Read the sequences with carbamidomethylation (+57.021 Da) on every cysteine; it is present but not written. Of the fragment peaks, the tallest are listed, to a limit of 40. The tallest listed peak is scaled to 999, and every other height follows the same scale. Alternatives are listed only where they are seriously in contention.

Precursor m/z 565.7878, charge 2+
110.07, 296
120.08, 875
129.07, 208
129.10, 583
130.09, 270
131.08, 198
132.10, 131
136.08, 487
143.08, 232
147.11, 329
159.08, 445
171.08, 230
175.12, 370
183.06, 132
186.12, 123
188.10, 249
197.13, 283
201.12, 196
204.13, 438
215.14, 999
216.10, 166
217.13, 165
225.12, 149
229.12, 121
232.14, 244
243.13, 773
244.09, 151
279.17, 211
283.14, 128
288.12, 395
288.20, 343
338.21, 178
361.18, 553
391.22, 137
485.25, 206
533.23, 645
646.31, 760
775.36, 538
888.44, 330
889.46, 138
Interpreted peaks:
* 175.12 = y1
* 232.14 = y2
* 361.18 = y3
* 533.23 = y5
* 646.31 = y6
* 775.36 = y7
* 888.44 = y8
* 243.13 = b2
* 225.12 = b2-H2O
* 338.21 = b3-H2O
* 215.14 = a2
Peptide: ELLELGDEGR, 99%
Modifications: none
Calculated monoisotopic mass: 1129.5615 Da
Mass error: -0.4 ppm
Bonds covered: 7 of 9
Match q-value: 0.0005
Order not fixed by the main ion series: E1-L2, G6-D7

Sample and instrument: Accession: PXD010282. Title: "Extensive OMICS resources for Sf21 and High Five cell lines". Species listed for the study: Spodoptera frugiperda and Trichoplusia ni. Sample details: strain: Sf21; material: cells; extract: tryptic peptides, high pH reversed-phase prefractionated; method: MaxQuant Andromeda peak list, HCD FTMS. The proteins underwent trypsin digestion. Fragment m/z values are singly charged equivalents where a charge could be assigned, and as recorded otherwise.